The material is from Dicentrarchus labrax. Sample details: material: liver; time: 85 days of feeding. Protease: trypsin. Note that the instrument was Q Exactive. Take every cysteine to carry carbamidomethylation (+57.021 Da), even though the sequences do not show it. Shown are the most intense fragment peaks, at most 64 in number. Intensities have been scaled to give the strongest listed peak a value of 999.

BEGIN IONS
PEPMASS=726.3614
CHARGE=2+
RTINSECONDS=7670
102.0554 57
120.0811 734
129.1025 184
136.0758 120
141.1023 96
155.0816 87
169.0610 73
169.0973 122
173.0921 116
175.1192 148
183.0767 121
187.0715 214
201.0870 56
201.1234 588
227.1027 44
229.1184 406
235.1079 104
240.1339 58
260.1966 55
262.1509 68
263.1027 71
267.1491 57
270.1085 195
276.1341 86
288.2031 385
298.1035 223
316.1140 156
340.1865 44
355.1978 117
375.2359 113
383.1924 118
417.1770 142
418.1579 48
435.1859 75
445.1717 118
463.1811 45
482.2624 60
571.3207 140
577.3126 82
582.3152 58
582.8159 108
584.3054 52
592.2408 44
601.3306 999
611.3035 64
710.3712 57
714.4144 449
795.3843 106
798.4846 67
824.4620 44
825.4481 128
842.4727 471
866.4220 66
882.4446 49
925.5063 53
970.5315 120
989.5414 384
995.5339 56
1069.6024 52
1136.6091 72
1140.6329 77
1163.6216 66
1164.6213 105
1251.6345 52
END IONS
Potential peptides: {"EADFFQLPELSR": "99%"}
Chemical formula: C66H98N16O21 | From protein: Potassium channel tetramerisation domain containing 12.2 (A0A8C4IH18) | Neutral mass: 1450.708 Da
Annotation: 175.1192 -> y1, 262.1509 -> y2, 375.2359 -> y3, 601.3306 -> y5, 714.4144 -> y6, 842.4727 -> y7, 989.5414 -> y8, 1136.6091 -> y9, 1251.6345 -> y10, 201.0870 -> b2, 316.1140 -> b3, 463.1811 -> b4, 584.3054 -> y5-NH3, 824.4620 -> y7-H2O, 825.4481 -> y7-NH3, 183.0767 -> b2-H2O, 298.1035 -> b3-H2O, 445.1717 -> b4-H2O, 592.2408 -> b5-H2O, 102.0554 -> a1, 173.0921 -> a2, 435.1859 -> a4, 187.0715 -> internal-AD, 201.1234 -> internal-LS, 227.1027 -> internal-PE, 235.1079 -> internal-DF-CO, 263.1027 -> internal-DF, 276.1341 -> internal-FQ, 340.1865 -> internal-LPE, 120.0811 -> F immonium
Likely interfering peptide: DIVPGDIVEVAVGDKVPADIR [z=3] - 229.1184 -> b2, 288.2031 -> y2, 482.2624 -> b5, 571.3207 -> y5, 710.3712 -> b7, 798.4846 -> y7, 970.5315 -> y9, 1069.6024 -> y10, 1140.6329 -> y11